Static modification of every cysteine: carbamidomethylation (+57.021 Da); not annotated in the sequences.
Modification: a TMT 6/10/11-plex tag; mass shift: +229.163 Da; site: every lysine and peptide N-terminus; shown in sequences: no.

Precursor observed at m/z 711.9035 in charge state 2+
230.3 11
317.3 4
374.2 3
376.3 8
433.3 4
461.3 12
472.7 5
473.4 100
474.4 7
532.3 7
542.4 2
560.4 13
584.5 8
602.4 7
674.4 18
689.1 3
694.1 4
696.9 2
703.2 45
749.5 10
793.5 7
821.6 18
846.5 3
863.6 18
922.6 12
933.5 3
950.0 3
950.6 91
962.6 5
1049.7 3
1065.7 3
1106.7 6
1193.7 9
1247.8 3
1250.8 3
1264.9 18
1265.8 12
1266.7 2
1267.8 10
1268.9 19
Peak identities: b1+ 317.3, b2+ 374.2, y1+ 376.3, a3+ 433.3, b3+ 461.3, y2+ 473.4, y2+ isotope 474.4, a4+ 532.3, b4-H2O+ 542.4, b4+ 560.4, y3-H2O+ 584.5, y3+ 602.4, b5+ 674.4, p-H2O++ 703.2, y4+ 749.5, a6+ 793.5, b6+ 821.6, y5-NH3+ 846.5, y5+ 863.6, a7+ 922.6, b7-NH3+ 933.5, b7+ 950.6, y6+ 962.6, y7+ 1049.7, y8+ 1106.7
Proposed peptide: SGSVNFEPK - 0.99
Mods: only the fixed ones | Theoretical neutral mass: 1421.7920 Da | Error: +0.3 ppm | Cleavages seen: 8 of 8 | Protein match: DOMON domain-containing protein (PAPYR_83, A0ABQ8UWN4) | Neutral mass: 1421.792 Da | Order taken from the database: none

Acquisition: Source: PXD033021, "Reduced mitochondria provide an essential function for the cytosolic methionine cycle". Source organism: Paratrimastix pyriformis. Conditions of this sample: material: cells; tmt channels: differential centrifugation subcellular fractions (LOPIT). Digestion: trypsin. Precursors were fragmented using CID; instrument: Orbitrap Fusion. Low-resolution MS/MS; allow 0.5 m/z on fragment masses.